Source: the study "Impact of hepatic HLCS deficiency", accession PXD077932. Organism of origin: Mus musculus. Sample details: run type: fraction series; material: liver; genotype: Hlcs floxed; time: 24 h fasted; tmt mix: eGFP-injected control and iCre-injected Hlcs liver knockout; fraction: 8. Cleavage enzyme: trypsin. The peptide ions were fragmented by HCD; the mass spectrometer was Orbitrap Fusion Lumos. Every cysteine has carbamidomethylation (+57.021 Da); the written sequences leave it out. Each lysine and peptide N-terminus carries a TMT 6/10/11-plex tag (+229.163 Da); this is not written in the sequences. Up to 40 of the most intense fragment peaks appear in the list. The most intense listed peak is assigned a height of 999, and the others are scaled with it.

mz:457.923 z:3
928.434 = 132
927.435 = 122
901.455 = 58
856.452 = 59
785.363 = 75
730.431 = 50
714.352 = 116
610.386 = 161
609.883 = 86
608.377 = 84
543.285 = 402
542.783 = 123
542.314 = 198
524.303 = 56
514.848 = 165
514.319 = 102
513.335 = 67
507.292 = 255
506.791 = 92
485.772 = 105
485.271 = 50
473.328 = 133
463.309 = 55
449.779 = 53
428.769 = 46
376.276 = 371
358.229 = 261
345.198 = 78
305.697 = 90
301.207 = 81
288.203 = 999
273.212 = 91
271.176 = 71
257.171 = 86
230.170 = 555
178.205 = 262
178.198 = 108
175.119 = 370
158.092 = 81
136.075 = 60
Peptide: AGPSVGRDDIR
ID confidence: 0.99
Modified residues: only the fixed ones; Formula: C54[13C]4H99N18[15N]O19; Explained intensity: 49%; Cleavages seen: 6 of 10; Protein match: Protein adenylyltransferase SelO, mitochondrial (Selenoo, Q9DBC0); Residues: 271-281; Order not fixed by the main ion series: P3-S4, V5-D8
Peaks accounted for: 158.092 (y1-NH3), 175.119 (y1), 230.170 (intact tag), 271.176 (y2-NH3), 273.212 (a1), 288.203 (y2), 301.207 (b1), 358.229 (b2), 485.271 (b8++), 514.319 (a4), 524.303 (b4-H2O), 542.314 (b4), 542.783 (b9++), 714.352 (y6-NH3)